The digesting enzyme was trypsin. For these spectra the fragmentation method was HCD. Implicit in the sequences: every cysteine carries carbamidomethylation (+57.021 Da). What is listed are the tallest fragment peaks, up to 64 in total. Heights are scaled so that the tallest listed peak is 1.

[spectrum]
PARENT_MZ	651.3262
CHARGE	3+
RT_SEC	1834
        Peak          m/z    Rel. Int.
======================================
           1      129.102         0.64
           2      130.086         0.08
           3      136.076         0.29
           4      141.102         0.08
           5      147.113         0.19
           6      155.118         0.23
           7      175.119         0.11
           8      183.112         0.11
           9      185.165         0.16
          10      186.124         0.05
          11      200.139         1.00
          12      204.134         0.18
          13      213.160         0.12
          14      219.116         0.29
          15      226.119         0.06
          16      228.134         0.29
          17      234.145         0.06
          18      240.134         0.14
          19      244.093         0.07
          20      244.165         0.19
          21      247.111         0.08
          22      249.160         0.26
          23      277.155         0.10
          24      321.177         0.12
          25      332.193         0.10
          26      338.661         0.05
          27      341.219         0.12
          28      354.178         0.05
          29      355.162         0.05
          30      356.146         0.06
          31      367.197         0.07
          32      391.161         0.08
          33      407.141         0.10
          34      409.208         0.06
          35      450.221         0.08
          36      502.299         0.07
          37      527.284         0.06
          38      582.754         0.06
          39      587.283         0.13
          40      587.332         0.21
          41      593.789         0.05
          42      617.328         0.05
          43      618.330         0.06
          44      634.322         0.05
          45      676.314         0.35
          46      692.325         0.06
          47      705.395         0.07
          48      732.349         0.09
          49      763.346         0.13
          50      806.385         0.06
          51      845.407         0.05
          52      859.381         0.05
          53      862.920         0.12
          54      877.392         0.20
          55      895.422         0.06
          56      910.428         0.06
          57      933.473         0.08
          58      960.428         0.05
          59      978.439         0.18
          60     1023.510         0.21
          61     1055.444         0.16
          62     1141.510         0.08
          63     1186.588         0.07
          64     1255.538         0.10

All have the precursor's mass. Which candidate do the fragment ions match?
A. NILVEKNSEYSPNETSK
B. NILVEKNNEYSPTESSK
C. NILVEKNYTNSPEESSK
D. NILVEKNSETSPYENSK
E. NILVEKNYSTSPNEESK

Option C, NILVEKNYTNSPEESSK. The number of matched b and y ions is 9 for A, 11 for B, 16 for C, 9 for D and 10 for E.

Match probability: 0.99
Interpreted peaks: 147.11 y1, 234.15 y2, 321.18 y3, 450.22 y4, 676.31 y6, 338.66 y6 2+, 763.35 y7, 877.39 y8, 978.44 y9, 1141.51 y10, 1255.54 y11, 692.33 y12 2+, 806.39 y14 2+, 862.92 y15 2+, 228.13 b2, 341.22 b3, 129.10 y1-H2O, 130.09 y1-NH3, 859.38 y8-H2O, 960.43 y9-H2O, 200.14 a2, 185.17 internal-LV-CO, 213.16 internal-LV, 356.15 internal-PEE, 136.08 Imm-Y